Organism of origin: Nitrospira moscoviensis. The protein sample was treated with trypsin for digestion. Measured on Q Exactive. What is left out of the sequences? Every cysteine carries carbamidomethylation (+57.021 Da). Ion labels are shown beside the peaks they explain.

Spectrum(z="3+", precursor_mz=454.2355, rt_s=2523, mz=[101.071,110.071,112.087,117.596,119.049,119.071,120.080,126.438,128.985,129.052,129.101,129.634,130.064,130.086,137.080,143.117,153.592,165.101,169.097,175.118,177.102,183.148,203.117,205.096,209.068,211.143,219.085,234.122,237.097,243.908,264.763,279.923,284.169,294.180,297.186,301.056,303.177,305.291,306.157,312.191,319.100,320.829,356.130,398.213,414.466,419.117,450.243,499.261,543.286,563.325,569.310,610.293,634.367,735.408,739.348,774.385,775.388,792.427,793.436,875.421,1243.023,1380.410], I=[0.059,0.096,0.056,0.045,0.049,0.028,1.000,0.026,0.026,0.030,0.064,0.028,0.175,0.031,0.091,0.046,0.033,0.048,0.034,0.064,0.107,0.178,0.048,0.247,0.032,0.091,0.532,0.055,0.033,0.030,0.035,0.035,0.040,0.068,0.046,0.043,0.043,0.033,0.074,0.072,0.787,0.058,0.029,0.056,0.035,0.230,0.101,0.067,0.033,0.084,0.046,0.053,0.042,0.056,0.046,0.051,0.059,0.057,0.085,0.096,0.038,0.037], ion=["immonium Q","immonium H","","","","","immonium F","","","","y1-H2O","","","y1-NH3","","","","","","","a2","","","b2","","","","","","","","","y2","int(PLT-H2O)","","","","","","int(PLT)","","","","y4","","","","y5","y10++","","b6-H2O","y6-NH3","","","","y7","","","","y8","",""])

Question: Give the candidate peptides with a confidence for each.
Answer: FGAPLTFQTGGHK
Posterior probability: 99%

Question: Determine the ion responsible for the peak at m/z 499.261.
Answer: The peak at m/z 499.261 is assigned to y5, which represents the last 5 residues (TGGHK), charge 1+.

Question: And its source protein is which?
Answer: Putative Acyltransferase (NITMOv2_0358, A0A0K2G7E9), residues 167 to 179.

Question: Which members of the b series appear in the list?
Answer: b2.